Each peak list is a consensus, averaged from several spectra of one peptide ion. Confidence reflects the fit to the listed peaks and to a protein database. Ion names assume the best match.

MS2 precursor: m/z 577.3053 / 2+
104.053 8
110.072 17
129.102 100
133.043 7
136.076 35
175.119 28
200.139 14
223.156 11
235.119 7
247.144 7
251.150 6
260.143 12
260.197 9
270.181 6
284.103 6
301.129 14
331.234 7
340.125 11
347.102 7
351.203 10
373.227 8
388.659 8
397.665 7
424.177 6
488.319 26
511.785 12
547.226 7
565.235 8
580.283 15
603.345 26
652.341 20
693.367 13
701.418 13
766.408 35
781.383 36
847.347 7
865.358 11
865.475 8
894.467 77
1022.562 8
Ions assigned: y7 894.467, y6 781.383, imm. Y 136.076, y1 175.119, y5 652.341, y8++ 511.785, b2 260.143, imm. M 104.053, b3 373.227, y8 1022.562
ID: MKLESNYLR (confidence 99%)
Mods: none
Explained intensity: 36%
Bond coverage: 5 of 8

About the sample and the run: Sample origin: Escherichia coli. Fragmentation by HCD.